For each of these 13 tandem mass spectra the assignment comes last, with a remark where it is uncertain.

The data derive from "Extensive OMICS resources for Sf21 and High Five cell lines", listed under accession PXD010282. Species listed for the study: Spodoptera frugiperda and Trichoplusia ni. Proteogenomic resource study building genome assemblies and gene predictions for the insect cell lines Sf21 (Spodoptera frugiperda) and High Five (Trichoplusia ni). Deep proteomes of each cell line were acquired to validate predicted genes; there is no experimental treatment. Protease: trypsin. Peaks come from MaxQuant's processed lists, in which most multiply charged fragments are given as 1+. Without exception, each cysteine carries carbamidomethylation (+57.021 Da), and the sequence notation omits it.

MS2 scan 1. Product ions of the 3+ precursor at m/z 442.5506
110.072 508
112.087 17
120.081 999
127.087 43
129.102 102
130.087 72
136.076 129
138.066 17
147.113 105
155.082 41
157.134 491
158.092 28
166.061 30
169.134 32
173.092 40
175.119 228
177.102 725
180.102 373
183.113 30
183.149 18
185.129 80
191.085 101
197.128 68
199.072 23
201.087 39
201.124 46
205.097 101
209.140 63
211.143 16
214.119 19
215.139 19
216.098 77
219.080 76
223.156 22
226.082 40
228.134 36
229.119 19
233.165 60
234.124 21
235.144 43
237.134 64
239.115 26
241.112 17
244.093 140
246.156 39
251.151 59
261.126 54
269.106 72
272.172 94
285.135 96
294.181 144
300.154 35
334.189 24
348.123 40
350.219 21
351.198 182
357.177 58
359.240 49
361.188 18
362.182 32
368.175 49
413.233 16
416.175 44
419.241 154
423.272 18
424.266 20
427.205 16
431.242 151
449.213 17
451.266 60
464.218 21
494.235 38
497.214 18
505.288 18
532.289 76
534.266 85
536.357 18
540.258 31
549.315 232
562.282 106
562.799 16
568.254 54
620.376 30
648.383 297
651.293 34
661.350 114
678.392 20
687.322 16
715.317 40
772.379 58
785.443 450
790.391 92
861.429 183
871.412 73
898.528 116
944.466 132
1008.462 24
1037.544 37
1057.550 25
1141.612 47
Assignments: imm(H) = 110.07, imm(F) = 120.08, y1-H2O = 129.10, y1-NH3 = 130.09, y1 = 147.11, a2 = 177.10, b2 = 205.10, y2 = 294.18, int. AEV = 300.15, int. M(+15.99)AE = 348.12, int. VMH = 368.18, int. MHF = 416.18, y3 = 431.24, y4 = 562.28, y5 = 661.35, y6-H2O = 772.38, y6 = 790.39, y7 = 861.43, y8-CH4SO = 944.47, y8 = 1008.46, y9-CH4SO = 1057.55
Possible sequences:
1) GFIM(+15.99)AEVMHFK, probability 99%

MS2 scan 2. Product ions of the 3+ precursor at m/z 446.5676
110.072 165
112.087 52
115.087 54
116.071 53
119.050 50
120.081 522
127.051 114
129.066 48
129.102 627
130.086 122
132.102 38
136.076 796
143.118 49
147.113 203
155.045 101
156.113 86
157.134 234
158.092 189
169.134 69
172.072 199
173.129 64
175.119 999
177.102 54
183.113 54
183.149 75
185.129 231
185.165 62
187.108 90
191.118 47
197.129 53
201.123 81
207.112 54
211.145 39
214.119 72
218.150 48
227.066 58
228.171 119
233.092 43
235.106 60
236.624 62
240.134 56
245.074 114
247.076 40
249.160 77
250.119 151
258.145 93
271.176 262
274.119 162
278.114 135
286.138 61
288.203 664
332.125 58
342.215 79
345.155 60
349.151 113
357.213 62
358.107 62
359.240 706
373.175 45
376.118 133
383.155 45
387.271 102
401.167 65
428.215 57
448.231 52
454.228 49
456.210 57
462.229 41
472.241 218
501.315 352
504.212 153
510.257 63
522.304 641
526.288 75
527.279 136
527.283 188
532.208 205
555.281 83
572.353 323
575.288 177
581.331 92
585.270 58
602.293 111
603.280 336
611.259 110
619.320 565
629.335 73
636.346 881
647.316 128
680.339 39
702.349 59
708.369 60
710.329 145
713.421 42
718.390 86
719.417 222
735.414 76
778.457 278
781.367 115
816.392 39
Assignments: imm(R-NH3) = 112.09, imm(Y) = 136.08, int. AL-CO = 157.13, y1-NH3 = 158.09, y1 = 175.12, int. AL = 185.13, int. YA-CO = 207.11, b2-NH3 = 211.15, int. VN = 214.12, b2 = 228.17, int. YA = 235.11, b4++ = 236.62, int. KE-H2O = 240.13, int. DM = 247.08, int. NY-CO = 250.12, int. KE = 258.15, y2-NH3 = 271.18, int. NY = 278.11, y2 = 288.20, y3-NH3 = 342.22, int. NYA = 349.15, b3 = 357.21, int. EDM-H2O = 358.11, y3 = 359.24, int. KED = 373.18, int. EDM = 376.12, b4-H2O = 454.23, b4 = 472.24, int. KEDM = 504.21, y4 = 522.30, a5 = 575.29, b5-H2O = 585.27, b5 = 603.28, y5-NH3 = 619.32, y5 = 636.35, b6 = 702.35, y6-NH3 = 718.39, y6 = 735.41, b7 = 816.39
Possible sequences:
1) VKEDMVNYALR, probability 95%

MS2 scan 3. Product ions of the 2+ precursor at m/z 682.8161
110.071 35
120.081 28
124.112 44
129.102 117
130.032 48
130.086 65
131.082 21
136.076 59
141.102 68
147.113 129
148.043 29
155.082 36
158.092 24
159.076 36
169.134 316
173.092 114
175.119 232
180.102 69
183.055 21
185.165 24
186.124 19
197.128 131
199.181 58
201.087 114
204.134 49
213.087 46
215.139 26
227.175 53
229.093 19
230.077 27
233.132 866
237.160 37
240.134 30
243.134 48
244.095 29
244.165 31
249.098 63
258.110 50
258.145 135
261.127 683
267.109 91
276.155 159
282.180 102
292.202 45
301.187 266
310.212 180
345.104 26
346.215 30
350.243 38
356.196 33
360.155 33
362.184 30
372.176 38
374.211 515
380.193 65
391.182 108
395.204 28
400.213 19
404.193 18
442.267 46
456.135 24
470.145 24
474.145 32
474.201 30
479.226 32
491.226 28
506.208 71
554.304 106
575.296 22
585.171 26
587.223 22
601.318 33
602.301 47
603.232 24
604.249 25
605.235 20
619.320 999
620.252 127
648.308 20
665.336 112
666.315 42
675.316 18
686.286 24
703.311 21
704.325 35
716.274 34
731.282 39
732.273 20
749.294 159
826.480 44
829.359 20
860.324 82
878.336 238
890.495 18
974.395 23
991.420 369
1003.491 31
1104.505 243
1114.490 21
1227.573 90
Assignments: y1-H2O = 129.10, y1-NH3 = 130.09, y1 = 147.11, b2-CH4SO = 197.13, int. LL-CO = 199.18, int. LE-CO = 215.14, int. LL = 227.18, int. ND = 230.08, a2 = 233.13, int. LE = 243.13, int. EN = 244.10, y2-H2O = 258.15, b2 = 261.13, y2 = 276.16, b3-CH4SO = 310.21, int. NDD = 345.10, a3 = 346.22, b3-H2O = 356.20, int. LEE = 372.18, b3 = 374.21, y3 = 391.18, int. ENDD = 474.15, y4 = 506.21, y5 = 620.25, y6-H2O = 731.28, y6-NH3 = 732.27, y6 = 749.29, y7-H2O = 860.32, y7 = 878.34, y8-NH3 = 974.40, y8 = 991.42, y9 = 1104.51
Possible sequences:
1) M(+15.99)LLLEENDDEK, probability 99%

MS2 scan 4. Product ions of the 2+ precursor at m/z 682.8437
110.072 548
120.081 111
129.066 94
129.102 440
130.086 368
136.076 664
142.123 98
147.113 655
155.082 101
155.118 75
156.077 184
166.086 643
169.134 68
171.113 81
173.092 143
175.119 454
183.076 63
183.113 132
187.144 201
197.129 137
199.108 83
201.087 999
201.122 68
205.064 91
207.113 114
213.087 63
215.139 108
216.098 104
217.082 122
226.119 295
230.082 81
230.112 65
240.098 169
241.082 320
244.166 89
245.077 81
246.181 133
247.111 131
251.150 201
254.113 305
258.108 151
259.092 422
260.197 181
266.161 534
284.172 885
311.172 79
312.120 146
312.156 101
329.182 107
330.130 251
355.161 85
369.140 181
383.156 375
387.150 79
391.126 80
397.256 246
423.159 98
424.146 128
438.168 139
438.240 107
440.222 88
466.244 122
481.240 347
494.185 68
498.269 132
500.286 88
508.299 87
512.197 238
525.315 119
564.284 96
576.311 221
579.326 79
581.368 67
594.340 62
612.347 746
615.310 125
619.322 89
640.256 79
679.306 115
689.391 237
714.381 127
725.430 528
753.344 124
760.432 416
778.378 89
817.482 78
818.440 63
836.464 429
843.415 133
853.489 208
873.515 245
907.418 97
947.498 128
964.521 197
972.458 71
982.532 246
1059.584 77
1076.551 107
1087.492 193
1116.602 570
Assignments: imm(H) = 110.07, y1-H2O = 129.10, y1-NH3 = 130.09, y1 = 147.11, a2 = 155.08, b2 = 183.08, a3 = 226.12, b3 = 254.11, y2-H2O = 266.16, y2 = 284.17, int. QLS-H2O = 311.17, int. AEE-H2O = 312.12, int. QLS = 329.18, int. AEE = 330.13, a4 = 355.16, int. EEQ-H2O = 369.14, b4 = 383.16, int. EEQ = 387.15, y3 = 397.26, int. SQIH = 466.24, b5-H2O = 494.19, b5 = 512.20, y4 = 525.32, y5-H2O = 594.34, y5 = 612.35, b6 = 640.26, y6 = 725.43, b7 = 753.34, y7-NH3 = 836.46, y7 = 853.49, y8-H2O = 964.52, y8 = 982.53
Possible sequences:
1) (-17.03)-QAAEEQLSQIHK, probability 99%

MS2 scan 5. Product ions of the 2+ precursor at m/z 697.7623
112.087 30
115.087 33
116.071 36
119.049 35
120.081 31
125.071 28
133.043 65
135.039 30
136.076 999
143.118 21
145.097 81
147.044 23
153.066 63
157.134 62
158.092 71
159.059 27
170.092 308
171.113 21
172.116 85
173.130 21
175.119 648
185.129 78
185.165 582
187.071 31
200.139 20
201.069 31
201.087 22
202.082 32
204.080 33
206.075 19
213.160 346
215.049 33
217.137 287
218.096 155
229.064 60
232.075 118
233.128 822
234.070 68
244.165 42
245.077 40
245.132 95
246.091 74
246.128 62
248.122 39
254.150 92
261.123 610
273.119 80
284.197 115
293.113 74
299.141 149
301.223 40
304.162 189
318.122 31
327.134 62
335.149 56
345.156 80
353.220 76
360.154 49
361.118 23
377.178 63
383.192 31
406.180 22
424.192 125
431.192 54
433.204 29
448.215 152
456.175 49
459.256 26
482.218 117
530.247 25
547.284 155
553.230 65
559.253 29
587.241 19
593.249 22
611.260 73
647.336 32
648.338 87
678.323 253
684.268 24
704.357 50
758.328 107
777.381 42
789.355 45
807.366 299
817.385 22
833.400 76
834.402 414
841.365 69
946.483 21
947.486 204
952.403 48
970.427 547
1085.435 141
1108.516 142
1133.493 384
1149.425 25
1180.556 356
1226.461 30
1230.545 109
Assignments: imm(R-NH3) = 112.09, imm(F) = 120.08, imm(C(cam)) = 133.04, y1-NH3 = 158.09, y1 = 175.12, a2 = 218.10, b2-NH3 = 229.06, b2 = 246.09, y2-NH3 = 318.12, y2 = 335.15, b3 = 361.12, y3 = 482.22, y4-H2O = 593.25, y4 = 611.26, y5 = 758.33, y6-CH4SO = 841.37, y8-CH4SO = 1085.44, y8 = 1149.43
Possible sequences:
1) NMDEM(+15.99)FEFCR, probability 90%

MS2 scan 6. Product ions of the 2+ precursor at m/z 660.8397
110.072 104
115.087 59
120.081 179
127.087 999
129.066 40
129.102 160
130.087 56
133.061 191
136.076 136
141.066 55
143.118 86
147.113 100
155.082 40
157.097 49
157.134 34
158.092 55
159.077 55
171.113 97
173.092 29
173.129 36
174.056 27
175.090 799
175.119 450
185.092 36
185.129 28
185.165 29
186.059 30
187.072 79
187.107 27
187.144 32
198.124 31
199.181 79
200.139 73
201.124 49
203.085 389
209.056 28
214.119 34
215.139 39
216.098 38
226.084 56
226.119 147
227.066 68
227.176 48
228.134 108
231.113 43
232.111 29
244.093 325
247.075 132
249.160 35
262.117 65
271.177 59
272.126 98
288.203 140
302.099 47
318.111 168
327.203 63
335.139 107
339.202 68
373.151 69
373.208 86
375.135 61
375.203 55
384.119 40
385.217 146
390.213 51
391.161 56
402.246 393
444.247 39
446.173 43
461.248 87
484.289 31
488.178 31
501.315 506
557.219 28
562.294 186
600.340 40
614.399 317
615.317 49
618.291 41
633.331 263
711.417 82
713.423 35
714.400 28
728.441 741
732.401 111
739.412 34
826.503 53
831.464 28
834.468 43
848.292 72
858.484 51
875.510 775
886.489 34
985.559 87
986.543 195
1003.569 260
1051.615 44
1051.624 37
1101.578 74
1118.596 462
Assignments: imm(F) = 120.08, y1-NH3 = 158.09, a2 = 175.09, y1 = 175.12, int. NL-CO = 200.14, b2 = 203.09, int. VN = 214.12, int. DQ-CO = 216.10, int. NL = 228.13, int. DQ = 244.09, int. MD = 247.08, int. FN = 262.12, y2-NH3 = 271.18, y2 = 288.20, b3 = 318.11, int. NLV = 327.20, int. MDQ = 375.14, int. FNL = 375.20, y3-NH3 = 385.22, int. DQF = 391.16, y3 = 402.25, b4 = 446.17, y4-NH3 = 484.29, y4 = 501.32, y5 = 614.40, y6-NH3 = 711.42, y6 = 728.44, y7-NH3 = 858.48, y7 = 875.51, y8-NH3 = 986.54, y8 = 1003.57, y9-NH3 = 1101.58, y9 = 1118.60
Possible sequences:
1) AMDQFNLVNLR, probability 99%

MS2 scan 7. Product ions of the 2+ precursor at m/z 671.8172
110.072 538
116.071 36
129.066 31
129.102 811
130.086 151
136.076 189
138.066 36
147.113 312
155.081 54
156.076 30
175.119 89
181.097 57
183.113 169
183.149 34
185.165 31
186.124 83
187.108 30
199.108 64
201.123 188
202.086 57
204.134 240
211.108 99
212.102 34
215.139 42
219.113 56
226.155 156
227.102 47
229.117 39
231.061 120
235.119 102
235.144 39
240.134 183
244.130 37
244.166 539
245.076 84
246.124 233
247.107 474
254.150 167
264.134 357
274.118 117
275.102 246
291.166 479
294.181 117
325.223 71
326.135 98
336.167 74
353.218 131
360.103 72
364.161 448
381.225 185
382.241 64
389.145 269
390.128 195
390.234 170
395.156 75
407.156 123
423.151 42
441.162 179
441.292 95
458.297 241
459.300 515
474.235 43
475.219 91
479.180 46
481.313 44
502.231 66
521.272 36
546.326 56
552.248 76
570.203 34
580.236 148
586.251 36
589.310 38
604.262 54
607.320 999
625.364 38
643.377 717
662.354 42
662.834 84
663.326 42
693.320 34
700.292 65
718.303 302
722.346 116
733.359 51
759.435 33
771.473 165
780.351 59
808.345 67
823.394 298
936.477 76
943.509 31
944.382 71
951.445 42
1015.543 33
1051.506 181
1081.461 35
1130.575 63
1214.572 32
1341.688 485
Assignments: imm(H) = 110.07, y1-H2O = 129.10, y1-NH3 = 130.09, imm(Y) = 136.08, y1 = 147.11, y2-H2O = 226.16, y2 = 244.17, a2 = 264.13, b2-H2O = 274.12, b2-NH3 = 275.10, int. PEH = 364.16, y3 = 381.23, b3-H2O = 389.15, b3-NH3 = 390.13, b3 = 407.16, b4-H2O = 502.23, y5-H2O = 589.31, b5-NH3 = 604.26, y5 = 607.32, b6-H2O = 718.30, y6 = 722.35, y7 = 823.39, y8 = 936.48, y9 = 1051.51, b9-H2O = 1081.46, y10 = 1214.57
Possible sequences:
1) QYDITDPEHPK, probability 99%

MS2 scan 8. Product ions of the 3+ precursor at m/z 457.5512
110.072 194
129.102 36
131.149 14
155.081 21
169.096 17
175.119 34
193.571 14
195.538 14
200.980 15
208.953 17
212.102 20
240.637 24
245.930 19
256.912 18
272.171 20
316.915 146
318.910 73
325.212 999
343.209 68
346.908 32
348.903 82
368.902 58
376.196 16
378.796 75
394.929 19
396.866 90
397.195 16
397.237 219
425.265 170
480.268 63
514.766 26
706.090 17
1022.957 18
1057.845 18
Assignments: imm(H) = 110.07, a2 = 155.08, y1 = 175.12, y4++ = 240.64, y2 = 272.17, y3 = 343.21, y4 = 480.27
Possible sequences:
1) (-17.03)-QAPM(+15.99)QAQHHAPR, probability 90%

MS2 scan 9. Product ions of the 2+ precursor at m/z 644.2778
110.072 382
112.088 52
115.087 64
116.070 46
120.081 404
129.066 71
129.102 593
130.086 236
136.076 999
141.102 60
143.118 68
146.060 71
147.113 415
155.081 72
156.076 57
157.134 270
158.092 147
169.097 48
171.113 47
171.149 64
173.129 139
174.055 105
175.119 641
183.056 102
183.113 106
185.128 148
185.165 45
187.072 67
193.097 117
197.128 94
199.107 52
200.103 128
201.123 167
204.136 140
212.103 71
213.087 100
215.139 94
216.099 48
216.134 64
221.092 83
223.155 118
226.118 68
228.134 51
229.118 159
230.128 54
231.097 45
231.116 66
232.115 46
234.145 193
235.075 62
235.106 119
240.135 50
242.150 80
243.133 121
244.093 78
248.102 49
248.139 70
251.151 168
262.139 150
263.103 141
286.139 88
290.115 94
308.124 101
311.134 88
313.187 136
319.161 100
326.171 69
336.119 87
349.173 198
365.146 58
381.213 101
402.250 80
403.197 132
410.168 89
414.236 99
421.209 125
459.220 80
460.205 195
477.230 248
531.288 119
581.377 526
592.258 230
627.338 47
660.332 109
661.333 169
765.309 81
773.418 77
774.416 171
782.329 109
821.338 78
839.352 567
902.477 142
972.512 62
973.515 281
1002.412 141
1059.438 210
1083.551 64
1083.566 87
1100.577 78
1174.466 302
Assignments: no assignments
Possible sequences: no peptide assigned

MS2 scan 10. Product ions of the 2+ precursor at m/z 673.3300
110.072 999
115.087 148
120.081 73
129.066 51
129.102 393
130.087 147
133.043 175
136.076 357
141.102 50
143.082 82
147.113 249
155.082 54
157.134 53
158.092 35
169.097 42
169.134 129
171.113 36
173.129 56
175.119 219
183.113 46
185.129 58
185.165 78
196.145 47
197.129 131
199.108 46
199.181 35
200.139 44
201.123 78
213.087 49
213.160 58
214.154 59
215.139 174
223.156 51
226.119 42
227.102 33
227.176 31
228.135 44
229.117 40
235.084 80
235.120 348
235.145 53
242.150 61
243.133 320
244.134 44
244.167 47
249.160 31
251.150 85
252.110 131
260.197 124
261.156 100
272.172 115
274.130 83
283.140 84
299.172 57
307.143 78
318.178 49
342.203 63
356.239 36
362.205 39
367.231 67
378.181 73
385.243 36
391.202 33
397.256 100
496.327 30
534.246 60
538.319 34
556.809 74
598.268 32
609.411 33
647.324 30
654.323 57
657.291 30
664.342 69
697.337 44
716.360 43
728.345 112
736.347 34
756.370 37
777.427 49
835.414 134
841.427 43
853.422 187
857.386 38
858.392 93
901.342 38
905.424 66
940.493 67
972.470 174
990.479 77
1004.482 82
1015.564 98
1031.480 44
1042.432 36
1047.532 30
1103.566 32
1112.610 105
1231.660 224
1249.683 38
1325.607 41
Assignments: no assignments
Possible sequences: unassigned

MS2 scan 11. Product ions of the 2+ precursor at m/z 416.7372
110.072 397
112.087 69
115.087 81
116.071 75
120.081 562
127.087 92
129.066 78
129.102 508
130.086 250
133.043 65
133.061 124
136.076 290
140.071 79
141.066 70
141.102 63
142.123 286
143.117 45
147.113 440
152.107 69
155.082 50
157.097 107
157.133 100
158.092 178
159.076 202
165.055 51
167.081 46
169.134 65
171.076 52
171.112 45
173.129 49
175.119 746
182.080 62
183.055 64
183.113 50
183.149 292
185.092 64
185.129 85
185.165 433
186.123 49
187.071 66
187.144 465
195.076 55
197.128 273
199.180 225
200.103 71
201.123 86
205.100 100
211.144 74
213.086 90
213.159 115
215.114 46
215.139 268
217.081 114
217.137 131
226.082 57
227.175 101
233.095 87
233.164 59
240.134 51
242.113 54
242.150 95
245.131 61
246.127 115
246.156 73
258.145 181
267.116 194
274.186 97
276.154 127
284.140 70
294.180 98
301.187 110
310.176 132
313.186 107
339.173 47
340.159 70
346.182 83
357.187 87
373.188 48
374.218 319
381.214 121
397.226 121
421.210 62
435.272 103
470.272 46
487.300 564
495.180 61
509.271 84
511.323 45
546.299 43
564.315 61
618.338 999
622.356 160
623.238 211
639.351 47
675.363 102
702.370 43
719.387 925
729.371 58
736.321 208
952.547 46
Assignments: imm(R-NH3) = 112.09, y1-NH3 = 158.09, y1 = 175.12, a2 = 187.14, b2-H2O = 197.13, b2 = 215.14, y2 = 246.16, int. LQA = 313.19, b3 = 346.18, y3-NH3 = 357.19, int. MLQ = 373.19, y3 = 374.22, y4-NH3 = 470.27, y4 = 487.30, y5 = 618.34, y6 = 719.39
Possible sequences:
1) ITMLQAR, probability 95%

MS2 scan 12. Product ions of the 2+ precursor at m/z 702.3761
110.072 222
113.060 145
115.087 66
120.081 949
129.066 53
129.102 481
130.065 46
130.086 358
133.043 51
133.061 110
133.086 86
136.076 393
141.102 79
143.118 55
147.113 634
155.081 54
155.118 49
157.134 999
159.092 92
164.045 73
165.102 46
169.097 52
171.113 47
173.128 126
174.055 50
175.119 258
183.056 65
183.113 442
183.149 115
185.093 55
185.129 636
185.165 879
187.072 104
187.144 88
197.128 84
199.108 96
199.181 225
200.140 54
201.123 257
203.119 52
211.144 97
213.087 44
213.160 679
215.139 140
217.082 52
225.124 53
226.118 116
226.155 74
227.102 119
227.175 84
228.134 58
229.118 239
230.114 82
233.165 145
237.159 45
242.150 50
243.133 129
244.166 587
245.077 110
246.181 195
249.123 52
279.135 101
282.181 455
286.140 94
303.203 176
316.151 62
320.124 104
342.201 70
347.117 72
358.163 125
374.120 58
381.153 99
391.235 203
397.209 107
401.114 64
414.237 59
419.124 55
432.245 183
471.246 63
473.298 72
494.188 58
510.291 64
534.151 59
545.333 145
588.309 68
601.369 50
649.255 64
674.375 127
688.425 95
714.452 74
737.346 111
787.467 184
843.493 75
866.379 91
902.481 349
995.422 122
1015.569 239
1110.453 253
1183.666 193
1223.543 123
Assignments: no assignments
Possible sequences: unidentified

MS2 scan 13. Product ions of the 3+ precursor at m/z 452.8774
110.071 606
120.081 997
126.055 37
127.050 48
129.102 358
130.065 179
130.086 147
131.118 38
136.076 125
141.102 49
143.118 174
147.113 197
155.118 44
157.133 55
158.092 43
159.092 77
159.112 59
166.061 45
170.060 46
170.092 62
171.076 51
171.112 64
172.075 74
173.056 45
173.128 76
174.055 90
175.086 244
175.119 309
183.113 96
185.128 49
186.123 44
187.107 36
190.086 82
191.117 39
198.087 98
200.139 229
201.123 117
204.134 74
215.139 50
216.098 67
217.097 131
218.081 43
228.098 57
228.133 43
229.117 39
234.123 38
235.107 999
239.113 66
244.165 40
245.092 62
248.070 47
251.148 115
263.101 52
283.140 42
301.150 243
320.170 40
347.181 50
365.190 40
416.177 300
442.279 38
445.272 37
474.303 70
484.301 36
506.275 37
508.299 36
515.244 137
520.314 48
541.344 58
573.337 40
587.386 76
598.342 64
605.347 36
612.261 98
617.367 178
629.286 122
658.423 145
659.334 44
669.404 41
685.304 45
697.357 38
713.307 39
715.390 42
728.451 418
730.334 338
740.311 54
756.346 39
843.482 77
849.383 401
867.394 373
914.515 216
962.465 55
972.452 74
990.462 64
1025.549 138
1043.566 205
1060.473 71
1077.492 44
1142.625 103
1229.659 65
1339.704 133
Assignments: no assignments
Possible sequences: no peptide assigned